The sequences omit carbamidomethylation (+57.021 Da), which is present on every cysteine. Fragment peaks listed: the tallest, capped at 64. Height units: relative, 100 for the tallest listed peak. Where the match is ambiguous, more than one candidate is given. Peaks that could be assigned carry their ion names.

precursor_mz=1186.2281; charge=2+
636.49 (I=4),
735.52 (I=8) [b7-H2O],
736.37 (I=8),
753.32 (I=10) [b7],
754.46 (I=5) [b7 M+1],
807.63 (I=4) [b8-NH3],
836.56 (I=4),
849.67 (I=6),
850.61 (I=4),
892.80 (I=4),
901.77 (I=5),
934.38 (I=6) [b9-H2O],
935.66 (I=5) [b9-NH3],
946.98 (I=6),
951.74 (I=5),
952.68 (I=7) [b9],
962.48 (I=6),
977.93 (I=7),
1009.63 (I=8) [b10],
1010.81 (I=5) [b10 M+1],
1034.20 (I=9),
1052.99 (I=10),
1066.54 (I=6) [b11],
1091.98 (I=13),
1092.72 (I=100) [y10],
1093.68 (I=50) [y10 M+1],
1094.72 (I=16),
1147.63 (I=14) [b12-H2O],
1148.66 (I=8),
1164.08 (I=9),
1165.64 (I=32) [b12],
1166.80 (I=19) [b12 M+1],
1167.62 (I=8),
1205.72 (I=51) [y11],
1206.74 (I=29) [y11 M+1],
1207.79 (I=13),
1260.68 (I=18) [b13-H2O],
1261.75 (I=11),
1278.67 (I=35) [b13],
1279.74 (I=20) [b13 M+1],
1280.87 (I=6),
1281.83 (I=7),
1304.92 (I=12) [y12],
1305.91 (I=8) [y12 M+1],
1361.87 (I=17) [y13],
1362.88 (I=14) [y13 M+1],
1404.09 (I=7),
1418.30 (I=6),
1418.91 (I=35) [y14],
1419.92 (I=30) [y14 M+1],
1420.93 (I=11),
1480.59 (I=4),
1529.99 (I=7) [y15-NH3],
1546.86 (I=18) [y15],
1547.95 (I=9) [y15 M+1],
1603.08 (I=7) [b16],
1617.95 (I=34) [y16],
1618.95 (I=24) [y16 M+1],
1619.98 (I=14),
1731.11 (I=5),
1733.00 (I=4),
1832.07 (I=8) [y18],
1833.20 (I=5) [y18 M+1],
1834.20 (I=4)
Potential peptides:
  LLGRVTIAQGGVLPNIQAVLLPK selected as M+1 - low, 40%
  LLGRVTIAQGGVLPNIQ[Deamidated]AVLLPK - very low, 20%
Precursor neutral mass: 2370.442 Da (M+1 peak)

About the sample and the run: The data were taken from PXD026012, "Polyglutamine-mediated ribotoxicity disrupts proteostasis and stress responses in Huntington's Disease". The study's record names Homo sapiens and Mus musculus. Polysome or detergent-resistant aggregate proteins precipitated with methanol-chloroform, reduced, alkylated and trypsin digested in urea. Peptides were separated by nanoLC on a C18 EASY-Spray column and analysed by data-dependent MS/MS on a Q Exactive Plus or Orbitrap Elite. Sample details: method: CID, ion trap MS/MS peak list (MaxQuant). For digestion, trypsin was used. Fragment masses are of low resolution, good to about 0.5 m/z.